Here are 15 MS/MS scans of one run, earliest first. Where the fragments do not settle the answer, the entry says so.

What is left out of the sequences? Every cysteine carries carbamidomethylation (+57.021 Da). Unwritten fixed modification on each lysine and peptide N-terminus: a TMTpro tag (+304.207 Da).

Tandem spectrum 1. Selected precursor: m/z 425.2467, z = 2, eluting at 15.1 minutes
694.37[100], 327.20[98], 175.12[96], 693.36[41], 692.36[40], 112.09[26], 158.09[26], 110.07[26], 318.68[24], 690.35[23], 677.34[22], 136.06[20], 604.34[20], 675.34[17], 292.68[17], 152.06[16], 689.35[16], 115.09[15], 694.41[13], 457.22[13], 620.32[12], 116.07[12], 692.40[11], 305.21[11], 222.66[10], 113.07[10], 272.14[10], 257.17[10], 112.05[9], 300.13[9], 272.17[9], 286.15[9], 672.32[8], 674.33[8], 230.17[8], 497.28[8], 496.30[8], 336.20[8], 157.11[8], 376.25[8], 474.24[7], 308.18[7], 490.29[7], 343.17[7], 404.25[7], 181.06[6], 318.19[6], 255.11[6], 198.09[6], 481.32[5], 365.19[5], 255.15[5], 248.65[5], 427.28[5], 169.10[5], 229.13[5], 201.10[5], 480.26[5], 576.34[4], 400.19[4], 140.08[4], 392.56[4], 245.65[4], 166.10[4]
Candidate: unidentified
Observed mass: 848.479 Da

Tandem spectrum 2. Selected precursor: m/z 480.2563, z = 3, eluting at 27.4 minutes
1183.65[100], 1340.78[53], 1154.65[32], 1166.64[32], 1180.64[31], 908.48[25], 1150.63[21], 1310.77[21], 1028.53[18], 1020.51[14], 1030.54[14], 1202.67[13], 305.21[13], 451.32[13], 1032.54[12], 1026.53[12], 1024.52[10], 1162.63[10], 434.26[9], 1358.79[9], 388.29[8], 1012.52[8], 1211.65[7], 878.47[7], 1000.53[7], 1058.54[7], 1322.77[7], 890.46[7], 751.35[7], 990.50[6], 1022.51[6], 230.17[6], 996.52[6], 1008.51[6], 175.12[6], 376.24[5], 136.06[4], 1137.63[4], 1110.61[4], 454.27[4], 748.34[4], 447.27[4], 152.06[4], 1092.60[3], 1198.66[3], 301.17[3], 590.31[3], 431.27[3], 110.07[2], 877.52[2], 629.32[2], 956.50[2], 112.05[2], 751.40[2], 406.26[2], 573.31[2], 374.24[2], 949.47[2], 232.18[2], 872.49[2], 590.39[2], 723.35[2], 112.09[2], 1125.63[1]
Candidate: ES[Phospho]SGSRK
Estimated confidence: 20%
Could also be: ESS[Phospho]GSRK [15%]
Same sequence; the site is what is uncertain.
Observed mass: 1437.747 Da
Assigned peaks for the leading candidate: cleaved tag (305.21); y1 (451.32); b1 (434.26); b6-98 (890.46); y4^2 (376.24); y6-98^2 (454.27); b3-98 (590.31); a1 (406.26); y2-17 (590.39); Imm-R-17 (112.09)

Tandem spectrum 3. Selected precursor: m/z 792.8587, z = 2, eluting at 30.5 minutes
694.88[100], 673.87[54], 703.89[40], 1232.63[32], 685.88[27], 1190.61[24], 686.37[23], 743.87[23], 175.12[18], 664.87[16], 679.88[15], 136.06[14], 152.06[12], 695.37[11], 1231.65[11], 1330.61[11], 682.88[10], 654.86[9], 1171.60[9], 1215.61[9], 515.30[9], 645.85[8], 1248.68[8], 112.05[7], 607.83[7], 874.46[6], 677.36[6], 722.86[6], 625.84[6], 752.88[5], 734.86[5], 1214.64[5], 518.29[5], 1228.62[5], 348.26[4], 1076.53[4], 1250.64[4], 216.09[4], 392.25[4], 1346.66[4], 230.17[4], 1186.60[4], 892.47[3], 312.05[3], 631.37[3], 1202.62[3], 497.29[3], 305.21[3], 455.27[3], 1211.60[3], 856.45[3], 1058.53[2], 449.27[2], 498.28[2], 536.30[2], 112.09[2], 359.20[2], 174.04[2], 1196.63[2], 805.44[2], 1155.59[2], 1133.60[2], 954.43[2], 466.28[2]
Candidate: SGSIS[Phospho]SS[Phospho]PSRR
Estimated confidence: 45%
Could also be: SGSISS[Phospho]S[Phospho]PSRR [25%]; SGS[Phospho]ISSS[Phospho]PSRR [15%]
Same sequence; the site is what is uncertain.
Protein match: Delta(14)-sterol reductase LBR (Lbr, Q3U9G9)
Organism: Mus musculus
Observed mass: 1583.703 Da
Assigned peaks for the leading candidate: precursor-98^2 (743.87); y1 (175.12); y4 (515.30); b3-18 (518.29); b1 (392.25); b4-18 (631.37); y4-18 (497.29); cleaved tag (305.21); b2 (449.27); y4-17 (498.28); b3 (536.30); Imm-R-17 (112.09); b6-98 (805.44)

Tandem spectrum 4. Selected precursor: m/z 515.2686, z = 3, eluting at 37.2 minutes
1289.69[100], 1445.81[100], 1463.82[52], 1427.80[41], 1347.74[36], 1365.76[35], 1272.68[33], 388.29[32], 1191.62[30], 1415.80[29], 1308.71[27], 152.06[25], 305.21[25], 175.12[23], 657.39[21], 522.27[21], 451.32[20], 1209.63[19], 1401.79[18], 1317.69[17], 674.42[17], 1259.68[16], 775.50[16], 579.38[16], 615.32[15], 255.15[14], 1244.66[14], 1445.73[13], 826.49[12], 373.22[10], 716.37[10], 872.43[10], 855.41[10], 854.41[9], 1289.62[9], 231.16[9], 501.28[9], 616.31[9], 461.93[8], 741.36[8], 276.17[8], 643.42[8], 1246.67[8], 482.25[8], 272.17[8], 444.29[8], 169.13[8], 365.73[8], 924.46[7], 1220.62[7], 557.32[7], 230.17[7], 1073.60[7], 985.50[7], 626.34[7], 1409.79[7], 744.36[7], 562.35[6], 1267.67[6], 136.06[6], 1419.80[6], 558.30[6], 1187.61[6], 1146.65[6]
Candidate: RLSS[Phospho]TGGQTPR
Estimated confidence: 55%
Could also be: RLS[Phospho]STGGQTPR [35%]
Same sequence; the site is what is uncertain.
Protein match: Protein IWS1 homolog (Iws1, Q8C1D8)
Organism: Mus musculus
Observed mass: 1542.784 Da
Assigned peaks for the leading candidate: cleaved tag (305.21); y1 (175.12); b7^2 (522.27); y6 (615.32); y2-17 (255.15); y3 (373.22); y7 (716.37); y9-98 (872.43); b1^2 (231.16); y4 (501.28); b3-18 (643.42); y2 (272.17); b4-98^2 (365.73); b8-98 (1073.60); y10-98 (985.50); y5 (558.30)

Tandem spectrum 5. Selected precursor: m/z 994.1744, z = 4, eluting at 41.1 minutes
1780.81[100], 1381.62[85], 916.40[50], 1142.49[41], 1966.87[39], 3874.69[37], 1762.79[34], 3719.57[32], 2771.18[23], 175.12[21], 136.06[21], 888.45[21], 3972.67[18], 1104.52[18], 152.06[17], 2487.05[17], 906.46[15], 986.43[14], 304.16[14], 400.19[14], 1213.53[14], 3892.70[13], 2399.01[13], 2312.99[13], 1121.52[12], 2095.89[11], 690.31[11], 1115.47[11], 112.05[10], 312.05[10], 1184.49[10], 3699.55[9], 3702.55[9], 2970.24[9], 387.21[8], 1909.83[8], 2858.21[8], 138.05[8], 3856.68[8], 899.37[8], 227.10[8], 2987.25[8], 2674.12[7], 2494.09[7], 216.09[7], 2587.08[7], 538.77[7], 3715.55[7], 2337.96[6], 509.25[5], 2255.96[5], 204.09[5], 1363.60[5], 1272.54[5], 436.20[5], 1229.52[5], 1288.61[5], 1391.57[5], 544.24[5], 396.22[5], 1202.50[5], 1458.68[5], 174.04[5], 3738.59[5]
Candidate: QRS[Phospho]DDESPSTSSGSSDADQRDPAAPEPEEQEER
Estimated confidence: 99%
Could also be: none
Theoretical neutral mass: 3972.6691 Da
Protein match: Ubiquitin-conjugating enzyme E2 E3 (Ube2e3, P52483)
Organism: Mus musculus
Observed mass: 3972.668 Da
Assigned peaks: y15 (1780.81); y12 (1381.62); y7 (916.40); y9 (1142.49); y17 (1966.87); y15-18 (1762.79); y1 (175.12); b5-98 (888.45); b7-98 (1104.52); y23 (2487.05); b5 (986.43); y2 (304.16); DQR internal (400.19); y10 (1213.53); y21 (2312.99); b18-98 (2095.89); y5 (690.31); b6 (1115.47); b7-18 (1184.49); y28-18 (2970.24); b4-98^2 (387.21); b16-98 (1909.83); y7-17 (899.37); PE internal (227.10); b6-98^2 (509.25); y20 (2255.96); y12-18 (1363.60); b4^2 (436.20); b9-98 (1288.61); y4-17 (544.24); b7 (1202.50)

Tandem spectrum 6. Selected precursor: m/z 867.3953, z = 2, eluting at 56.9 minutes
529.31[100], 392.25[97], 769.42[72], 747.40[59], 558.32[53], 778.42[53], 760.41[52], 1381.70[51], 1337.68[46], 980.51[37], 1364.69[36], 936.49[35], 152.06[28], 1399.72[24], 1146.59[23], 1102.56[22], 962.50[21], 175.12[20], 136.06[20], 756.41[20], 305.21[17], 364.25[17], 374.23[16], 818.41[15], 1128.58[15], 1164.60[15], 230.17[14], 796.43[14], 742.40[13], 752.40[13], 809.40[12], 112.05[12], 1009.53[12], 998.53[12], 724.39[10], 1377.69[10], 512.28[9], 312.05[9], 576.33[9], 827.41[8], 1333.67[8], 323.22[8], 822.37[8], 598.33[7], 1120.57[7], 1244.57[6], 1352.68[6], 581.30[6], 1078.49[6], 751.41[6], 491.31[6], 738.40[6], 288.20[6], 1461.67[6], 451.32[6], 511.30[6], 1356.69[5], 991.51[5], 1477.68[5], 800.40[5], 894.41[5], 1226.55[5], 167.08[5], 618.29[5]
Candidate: SPS[Phospho]PSPTS[Phospho]PGSLR
Estimated confidence: 85%
Could also be: S[Phospho]PSPSPTS[Phospho]PGSLR [15%]
Same sequence; the site is what is uncertain.
Theoretical neutral mass: 1732.7759 Da
Protein match: Serine/threonine-protein kinase DCLK1 (Dclk1, Q9JLM8)
Organism: Mus musculus
Observed mass: 1732.776 Da
Assigned peaks for the leading candidate: y5 (529.31); b1 (392.25); b3-98 (558.32); y10-98 (980.51); y1 (175.12); cleaved tag (305.21); a1 (364.25); precursor-98^2 (818.41); y8-98 (796.43); b5-98 (742.40); y5-17 (512.28); b5-18 (822.37); y6-98 (598.33); y12-98 (1244.57); y10 (1078.49); y2 (288.20); y5-18 (511.30); y8 (894.41)

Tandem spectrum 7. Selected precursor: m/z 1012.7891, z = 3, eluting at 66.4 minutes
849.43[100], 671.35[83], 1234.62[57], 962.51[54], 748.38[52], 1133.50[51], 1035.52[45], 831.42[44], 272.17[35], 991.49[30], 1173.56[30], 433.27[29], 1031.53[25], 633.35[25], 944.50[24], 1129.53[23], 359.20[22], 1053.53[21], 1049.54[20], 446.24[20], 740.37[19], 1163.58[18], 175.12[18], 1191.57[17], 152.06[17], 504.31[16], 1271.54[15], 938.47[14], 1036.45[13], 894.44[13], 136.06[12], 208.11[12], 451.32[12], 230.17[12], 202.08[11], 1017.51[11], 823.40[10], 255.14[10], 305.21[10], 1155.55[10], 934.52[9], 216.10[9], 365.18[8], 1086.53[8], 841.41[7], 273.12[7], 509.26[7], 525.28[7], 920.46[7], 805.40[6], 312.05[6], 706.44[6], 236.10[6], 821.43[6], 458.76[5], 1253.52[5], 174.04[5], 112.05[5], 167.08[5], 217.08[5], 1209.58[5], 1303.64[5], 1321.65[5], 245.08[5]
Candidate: QAEDTISNASSQLSS[Phospho]PPTS[Phospho]PQSSPR
Estimated confidence: 70%
Could also be: QAEDTISNASS[Phospho]QLSSPPTS[Phospho]PQSSPR [20%]; QAEDTISNASSQLS[Phospho]SPPTS[Phospho]PQSSPR [5%]
Same sequence; the site is what is uncertain.
Protein match: Rap guanine nucleotide exchange factor 2 (Rapgef2, Q8CHG7)
Organism: Mus musculus
Observed mass: 3035.345 Da
Assigned peaks for the leading candidate: b5 (849.43); y6 (671.35); b9 (1234.62); b6 (962.51); b4 (748.38); y10 (1133.50); y10-98 (1035.52); b5-18 (831.42); y2 (272.17); b1 (433.27); b7-18 (1031.53); b3 (633.35); b6-18 (944.50); y3 (359.20); b7 (1049.54); y4 (446.24); y7-98 (740.37); b8 (1163.58); y1 (175.12); b2 (504.31); y9-98 (938.47); y9 (1036.45); SN internal (202.08); y2-17 (255.14); cleaved tag (305.21); a6 (934.52); SQ internal (216.10); y8-98 (841.41); SNA internal (273.12); a5 (821.43); DT internal (217.08); b10-18 (1303.64); b10 (1321.65); ED internal (245.08)

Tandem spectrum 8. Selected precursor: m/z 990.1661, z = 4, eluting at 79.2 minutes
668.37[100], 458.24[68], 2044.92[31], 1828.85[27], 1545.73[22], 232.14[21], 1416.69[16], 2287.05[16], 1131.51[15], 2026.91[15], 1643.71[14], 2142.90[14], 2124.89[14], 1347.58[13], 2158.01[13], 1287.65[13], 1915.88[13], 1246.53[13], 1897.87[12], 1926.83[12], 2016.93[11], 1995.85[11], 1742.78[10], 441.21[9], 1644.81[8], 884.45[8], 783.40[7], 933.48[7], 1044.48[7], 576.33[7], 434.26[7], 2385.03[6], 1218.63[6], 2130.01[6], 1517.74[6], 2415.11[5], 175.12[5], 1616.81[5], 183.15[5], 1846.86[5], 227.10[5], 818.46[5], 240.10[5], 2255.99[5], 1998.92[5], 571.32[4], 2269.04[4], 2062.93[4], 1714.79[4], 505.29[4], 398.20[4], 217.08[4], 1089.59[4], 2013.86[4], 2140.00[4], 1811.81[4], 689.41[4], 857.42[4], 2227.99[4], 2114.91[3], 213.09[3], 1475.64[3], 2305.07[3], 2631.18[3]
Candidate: EAALEDRES[Phospho]EEVS[Phospho]DSELEQTDSCTDPLPEGR
Estimated confidence: 55%
Could also be: EAALEDRES[Phospho]EEVSDS[Phospho]ELEQTDSCTDPLPEGR [45%]
Same sequence; the site is what is uncertain.
Protein match: Poly(A)-specific ribonuclease PARN (Parn, Q8VDG3)
Organism: Mus musculus
Observed mass: 3956.635 Da
Assigned peaks for the leading candidate: y6 (668.37); y4 (458.24); b11-98 (1545.73); y2 (232.14); b10-98 (1416.69); y10 (1131.51); b11 (1643.71); b16-98 (2142.90); y12 (1347.58); b9-98 (1287.65); y11 (1246.53); b14-98 (1926.83); b12 (1742.78); y4-17 (441.21); b12-98 (1644.81); y8 (884.45); y7 (783.40); b6 (933.48); y9 (1044.48); b3 (576.33); b1 (434.26); b18-98 (2385.03); b8 (1218.63); y1 (175.12); PE internal (227.10); b5 (818.46); b17-98 (2255.99); y5 (571.32); a12 (1714.79); b2 (505.29); SE internal (217.08); b7 (1089.59); b15-98 (2013.86); b13-98 (1811.81); b4 (689.41); DP internal (213.09); y13 (1475.64)

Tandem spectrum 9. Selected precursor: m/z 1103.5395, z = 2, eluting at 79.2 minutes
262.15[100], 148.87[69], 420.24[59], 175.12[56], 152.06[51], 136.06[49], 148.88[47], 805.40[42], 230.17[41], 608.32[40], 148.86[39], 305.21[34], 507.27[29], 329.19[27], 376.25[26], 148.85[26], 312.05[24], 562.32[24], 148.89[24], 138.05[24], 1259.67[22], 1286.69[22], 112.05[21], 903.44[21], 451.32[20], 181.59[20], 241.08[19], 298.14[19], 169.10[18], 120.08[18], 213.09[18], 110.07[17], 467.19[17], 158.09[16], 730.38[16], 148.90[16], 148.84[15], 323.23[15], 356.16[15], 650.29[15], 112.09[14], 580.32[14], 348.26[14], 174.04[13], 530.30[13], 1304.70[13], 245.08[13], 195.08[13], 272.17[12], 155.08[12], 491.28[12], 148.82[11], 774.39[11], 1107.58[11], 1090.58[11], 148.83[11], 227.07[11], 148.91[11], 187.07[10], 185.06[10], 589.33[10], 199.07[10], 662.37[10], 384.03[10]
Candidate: AGEQDPVPT[Phospho]PAELTSPGR
Estimated confidence: 45%
Could also be: AGEQDPVPTPAELTS[Phospho]PGR [40%]; AGEQDPVPTPAELT[Phospho]SPGR [5%]
Same sequence; the site is what is uncertain.
Protein match: Sorbin and SH3 domain-containing protein 1 (Sorbs1, Q62417)
Organism: Mus musculus
Observed mass: 2205.064 Da
Assigned peaks for the leading candidate: y1 (175.12); b5 (805.40); cleaved tag (305.21); y3 (329.19); b1 (376.25); b3 (562.32); y1-17 (158.09); Imm-R-17 (112.09); a1 (348.26); y11-98 (1107.58)

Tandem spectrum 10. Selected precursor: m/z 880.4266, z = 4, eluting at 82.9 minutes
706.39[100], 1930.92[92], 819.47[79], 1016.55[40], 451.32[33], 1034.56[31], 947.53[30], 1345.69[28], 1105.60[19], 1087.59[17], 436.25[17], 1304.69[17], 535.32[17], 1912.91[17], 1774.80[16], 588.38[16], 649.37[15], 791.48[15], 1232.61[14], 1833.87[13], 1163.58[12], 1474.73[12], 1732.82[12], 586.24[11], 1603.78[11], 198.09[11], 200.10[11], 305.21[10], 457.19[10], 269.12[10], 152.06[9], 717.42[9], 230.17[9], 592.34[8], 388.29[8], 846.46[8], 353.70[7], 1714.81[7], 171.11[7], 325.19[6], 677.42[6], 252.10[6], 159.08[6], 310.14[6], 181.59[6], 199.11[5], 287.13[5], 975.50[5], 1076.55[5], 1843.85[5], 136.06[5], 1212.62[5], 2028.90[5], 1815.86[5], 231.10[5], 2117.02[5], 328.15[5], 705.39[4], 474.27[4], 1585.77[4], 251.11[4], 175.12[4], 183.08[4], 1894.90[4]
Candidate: MVGGGLQSAQASVPTEEELS[Phospho]STEEEHK
Estimated confidence: 95%
Could also be: none
Theoretical neutral mass: 3517.6781 Da
Protein match: Tyrosine-protein phosphatase non-receptor type 1 (Ptpn1, P35821)
Organism: Mus musculus
Observed mass: 3517.677 Da
Assigned peaks: b5 (706.39); y14-98 (1930.92); b6 (819.47); b8-18 (1016.55); y1 (451.32); b8 (1034.56); b7 (947.53); y9-98 (1345.69); b9 (1105.60); b9-18 (1087.59); b1 (436.25); b11 (1304.69); b2 (535.32); y2 (588.38); b4 (649.37); a6 (791.48); y8-98 (1232.61); y13-98 (1833.87); y7 (1163.58); y10-98 (1474.73); y12-98 (1732.82); PTEEE internal (586.24); y11-98 (1603.78); AQ internal (200.10); cleaved tag (305.21); PTEE internal (457.19); QSA-18 internal (269.12); y3 (717.42); b3 (592.34); y4 (846.46); GL internal (171.11); SA internal (159.08); PTE-18 internal (310.14); PT internal (199.11); QSA internal (287.13); y5 (975.50); y6 (1076.55); y14 (2028.90); TE internal (231.10); y16-98 (2117.02); PTE internal (328.15)

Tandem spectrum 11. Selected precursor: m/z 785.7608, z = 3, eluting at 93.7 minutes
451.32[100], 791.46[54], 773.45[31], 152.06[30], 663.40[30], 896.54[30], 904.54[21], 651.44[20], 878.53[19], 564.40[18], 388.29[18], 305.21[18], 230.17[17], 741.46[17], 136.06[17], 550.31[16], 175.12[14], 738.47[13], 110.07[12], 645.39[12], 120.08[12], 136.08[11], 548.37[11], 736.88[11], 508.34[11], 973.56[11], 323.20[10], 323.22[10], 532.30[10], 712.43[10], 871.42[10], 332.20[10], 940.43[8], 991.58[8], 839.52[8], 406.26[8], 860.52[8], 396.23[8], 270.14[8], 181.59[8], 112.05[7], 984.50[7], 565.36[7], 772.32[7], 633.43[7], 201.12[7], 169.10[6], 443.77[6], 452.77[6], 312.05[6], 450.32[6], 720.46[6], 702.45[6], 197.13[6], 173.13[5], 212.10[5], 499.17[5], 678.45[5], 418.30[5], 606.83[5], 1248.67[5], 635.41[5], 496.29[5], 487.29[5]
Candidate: TGSLQLSSTS[Phospho]IGTSSLK
Estimated confidence: 40%
Could also be: TGSLQLSST[Phospho]SIGTSSLK [30%]; TGSLQLSS[Phospho]TSIGTSSLK [25%]
Same sequence; the site is what is uncertain.
Protein match: Cordon-bleu protein-like 1 (Cobll1, Q3UMF0)
Organism: Mus musculus
Observed mass: 2354.261 Da
Assigned peaks for the leading candidate: y1 (451.32); b5 (791.46); b5-18 (773.45); b4 (663.40); y6 (896.54); b6 (904.54); y3 (651.44); y6-18 (878.53); y2 (564.40); cleaved tag (305.21); b3 (550.31); y4 (738.47); b4-18 (645.39); b7-18 (973.56); b3-18 (532.30); b7 (991.58); y5 (839.52); b1 (406.26); y3-18 (633.43); SL internal (201.12); y4-18 (720.46); SL-28 internal (173.13); b10-98 (1248.67); a4 (635.41)

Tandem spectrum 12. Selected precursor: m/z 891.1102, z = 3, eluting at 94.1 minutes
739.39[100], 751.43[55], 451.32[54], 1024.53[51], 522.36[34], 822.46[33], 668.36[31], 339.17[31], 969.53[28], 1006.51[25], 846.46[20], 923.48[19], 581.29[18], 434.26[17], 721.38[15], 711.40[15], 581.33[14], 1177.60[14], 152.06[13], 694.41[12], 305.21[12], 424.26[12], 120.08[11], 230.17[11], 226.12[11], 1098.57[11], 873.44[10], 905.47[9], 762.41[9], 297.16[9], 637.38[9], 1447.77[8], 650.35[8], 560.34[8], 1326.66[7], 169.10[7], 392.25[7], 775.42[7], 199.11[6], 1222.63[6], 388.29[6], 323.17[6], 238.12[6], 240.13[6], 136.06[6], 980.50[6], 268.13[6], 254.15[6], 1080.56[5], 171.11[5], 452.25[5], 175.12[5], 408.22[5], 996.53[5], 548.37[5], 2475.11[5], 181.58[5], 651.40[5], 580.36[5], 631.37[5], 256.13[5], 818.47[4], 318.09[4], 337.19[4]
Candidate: EFSAPSTPTGT[Phospho]LEFAGGDAK
Estimated confidence: 85%
Could also be: EFSAPSTPT[Phospho]GTLEFAGGDAK [10%]
Same sequence; the site is what is uncertain.
Theoretical neutral mass: 2670.3075 Da
Protein match: AHNAK nucleoprotein (Ahnak, E9Q616)
Organism: Mus musculus
Observed mass: 2670.309 Da
Assigned peaks for the leading candidate: b4 (739.39); y5 (751.43); y1 (451.32); b7 (1024.53); y2 (522.36); y6 (822.46); b3 (668.36); y7 (969.53); b7-18 (1006.51); b6 (923.48); b1 (434.26); b4-18 (721.38); a4 (711.40); b2 (581.33); y4 (694.41); cleaved tag (305.21); Imm-F (120.08); y8 (1098.57); b6-18 (905.47); y3 (637.38); b3-18 (650.35); AP internal (169.10); TP internal (199.11); b9 (1222.63); SAP-18 internal (238.12); y8-18 (1080.56); TP-28 internal (171.11); a7 (996.53); SAP internal (256.13)

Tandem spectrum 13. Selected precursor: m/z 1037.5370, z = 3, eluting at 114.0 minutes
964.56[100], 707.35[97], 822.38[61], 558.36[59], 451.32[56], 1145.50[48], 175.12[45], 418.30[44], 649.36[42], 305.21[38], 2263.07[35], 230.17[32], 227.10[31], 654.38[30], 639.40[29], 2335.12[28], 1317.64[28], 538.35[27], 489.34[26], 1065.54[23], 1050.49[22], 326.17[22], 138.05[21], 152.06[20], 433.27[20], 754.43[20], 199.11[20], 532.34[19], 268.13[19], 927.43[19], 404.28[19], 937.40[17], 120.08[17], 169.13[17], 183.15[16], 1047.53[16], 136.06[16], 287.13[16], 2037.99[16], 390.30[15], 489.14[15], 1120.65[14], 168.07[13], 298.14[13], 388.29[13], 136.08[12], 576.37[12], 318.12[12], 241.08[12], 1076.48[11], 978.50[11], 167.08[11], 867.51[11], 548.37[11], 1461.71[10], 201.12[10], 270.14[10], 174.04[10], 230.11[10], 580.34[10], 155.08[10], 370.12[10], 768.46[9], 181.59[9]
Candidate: QFS[Phospho]PTMSPTLSSITQGVPLDTSK
Estimated confidence: 99%
Could also be: none
Theoretical neutral mass: 3109.5904 Da
Protein match: CREB-regulated transcription coactivator 2 (Crtc2, Q3U182)
Organism: Mus musculus
Observed mass: 3109.589 Da
Assigned peaks: y6 (964.56); y1 (451.32); b7-18 (1145.50); b3-98 (649.36); cleaved tag (305.21); y3 (639.40); y2 (538.35); b7-98 (1065.54); PLD internal (326.17); b1 (433.27); y4 (754.43); b5-18 (927.43); Imm-F (120.08); TQG internal (287.13); y8 (1120.65); b6 (1076.48); b6-98 (978.50); y5 (867.51); b2 (580.34)

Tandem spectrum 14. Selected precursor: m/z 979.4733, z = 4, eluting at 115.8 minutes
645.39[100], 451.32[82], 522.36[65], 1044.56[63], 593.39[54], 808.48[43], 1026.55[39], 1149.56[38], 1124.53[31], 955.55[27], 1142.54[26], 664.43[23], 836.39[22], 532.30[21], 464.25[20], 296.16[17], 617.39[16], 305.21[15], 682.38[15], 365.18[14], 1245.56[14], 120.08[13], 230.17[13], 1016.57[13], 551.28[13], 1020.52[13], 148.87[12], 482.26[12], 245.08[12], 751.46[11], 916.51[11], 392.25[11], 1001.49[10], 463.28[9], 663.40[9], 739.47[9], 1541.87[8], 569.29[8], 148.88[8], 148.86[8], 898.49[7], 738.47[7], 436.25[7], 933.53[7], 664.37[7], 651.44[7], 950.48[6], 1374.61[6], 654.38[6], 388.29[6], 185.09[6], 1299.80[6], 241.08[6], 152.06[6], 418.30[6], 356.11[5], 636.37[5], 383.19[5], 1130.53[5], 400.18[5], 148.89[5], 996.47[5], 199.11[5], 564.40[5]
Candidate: SAS[Phospho]LPSSQPPTSVSLFGDEDEEDSLFGSAAAK
Estimated confidence: 50%
Could also be: SASLPS[Phospho]SQPPTSVSLFGDEDEEDSLFGSAAAK [30%]; SASLPSS[Phospho]QPPTSVSLFGDEDEEDSLFGSAAAK [5%]
Same sequence; the site is what is uncertain.
Protein match: WASH complex subunit 2 (Washc2, Q6PGL7)
Organism: Mus musculus
Observed mass: 3913.864 Da
Assigned peaks for the leading candidate: b4-98 (645.39); y1 (451.32); y2 (522.36); b8-98 (1044.56); y3 (593.39); y6 (808.48); b8-18 (1124.53); y7 (955.55); b8 (1142.54); y4 (664.43); b3-98 (532.30); PPT internal (296.16); cleaved tag (305.21); Imm-F (120.08); PPTSV internal (482.26); DE internal (245.08); y5 (751.46); b7-98 (916.51); b1 (392.25); b2 (463.28); PPTSVS internal (569.29); PS internal (185.09); PPTS internal (383.19); PSSQ internal (400.18); b7-18 (996.47); PT internal (199.11)

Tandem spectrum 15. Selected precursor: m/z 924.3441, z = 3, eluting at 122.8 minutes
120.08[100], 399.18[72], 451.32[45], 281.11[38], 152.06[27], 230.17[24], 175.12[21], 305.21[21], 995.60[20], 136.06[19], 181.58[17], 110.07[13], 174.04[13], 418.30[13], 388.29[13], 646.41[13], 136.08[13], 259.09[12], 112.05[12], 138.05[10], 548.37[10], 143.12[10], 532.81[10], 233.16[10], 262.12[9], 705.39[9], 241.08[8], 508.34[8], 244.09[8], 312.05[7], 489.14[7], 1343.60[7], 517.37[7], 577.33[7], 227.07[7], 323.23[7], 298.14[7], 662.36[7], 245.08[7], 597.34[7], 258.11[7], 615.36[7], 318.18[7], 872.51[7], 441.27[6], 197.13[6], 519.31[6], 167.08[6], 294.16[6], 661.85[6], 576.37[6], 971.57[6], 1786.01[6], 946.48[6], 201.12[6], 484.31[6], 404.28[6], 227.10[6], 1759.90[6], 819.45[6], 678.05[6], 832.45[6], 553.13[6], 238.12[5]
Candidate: unidentified
Observed mass: 2770.010 Da

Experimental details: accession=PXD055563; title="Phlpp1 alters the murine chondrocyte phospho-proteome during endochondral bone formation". Sample: Mus musculus. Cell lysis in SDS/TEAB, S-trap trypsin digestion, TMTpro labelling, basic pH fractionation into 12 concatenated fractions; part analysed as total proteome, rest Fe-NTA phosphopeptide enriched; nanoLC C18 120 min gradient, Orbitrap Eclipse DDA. Experimental condition: material: chondrocytes; extract: phosphopeptide enriched (Fe-NTA); fraction: 06. The peptides result from digestion with trypsin.